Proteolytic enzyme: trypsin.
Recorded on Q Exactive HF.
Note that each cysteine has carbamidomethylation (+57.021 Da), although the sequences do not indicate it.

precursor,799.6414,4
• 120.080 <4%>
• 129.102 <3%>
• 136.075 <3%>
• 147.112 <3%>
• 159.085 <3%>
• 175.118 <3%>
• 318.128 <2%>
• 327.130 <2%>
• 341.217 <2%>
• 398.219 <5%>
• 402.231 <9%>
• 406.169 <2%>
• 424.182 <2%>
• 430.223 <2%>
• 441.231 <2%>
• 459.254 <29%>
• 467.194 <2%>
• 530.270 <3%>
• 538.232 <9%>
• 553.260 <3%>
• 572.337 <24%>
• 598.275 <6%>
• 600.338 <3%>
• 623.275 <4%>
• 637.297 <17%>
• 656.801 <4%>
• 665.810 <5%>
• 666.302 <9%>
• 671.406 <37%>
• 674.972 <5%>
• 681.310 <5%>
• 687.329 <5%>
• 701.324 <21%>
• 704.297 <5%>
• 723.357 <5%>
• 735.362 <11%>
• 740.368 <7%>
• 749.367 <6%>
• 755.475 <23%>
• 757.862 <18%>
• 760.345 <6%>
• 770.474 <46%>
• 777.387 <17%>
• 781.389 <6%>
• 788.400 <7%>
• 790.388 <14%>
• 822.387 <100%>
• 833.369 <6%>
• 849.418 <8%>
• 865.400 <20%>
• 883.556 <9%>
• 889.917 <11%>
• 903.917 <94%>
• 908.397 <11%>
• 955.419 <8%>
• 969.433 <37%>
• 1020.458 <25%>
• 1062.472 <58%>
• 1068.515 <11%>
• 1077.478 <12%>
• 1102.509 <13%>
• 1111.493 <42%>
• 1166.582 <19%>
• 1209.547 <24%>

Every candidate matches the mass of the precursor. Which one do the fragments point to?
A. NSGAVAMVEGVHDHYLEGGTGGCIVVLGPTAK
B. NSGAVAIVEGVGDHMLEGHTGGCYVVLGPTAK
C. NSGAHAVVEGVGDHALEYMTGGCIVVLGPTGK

Chosen: C (NSGAHAVVEGVGDHALEYMTGGCIVVLGPTGK). Matching b and y ions: 1 for A, 1 for B and 17 for C.

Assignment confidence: almost certain
Ion assignments: y1+ at 147.11; y4+ at 402.23; y5+ at 459.25; y6+ at 572.34; y7+ at 671.41; y8+ at 770.47; y9+ at 883.56; y30++++ at 749.37; b5+ at 467.19; b6+ at 538.23; b7+ at 637.30; b9+ at 865.40; b14++ at 665.81; b15++ at 701.32; b16++ at 757.86; b17++ at 822.39; b18++ at 903.92; b19++ at 969.43; y1-H2O+ at 129.10; b14-H2O++ at 656.80; Imm-Y at 136.08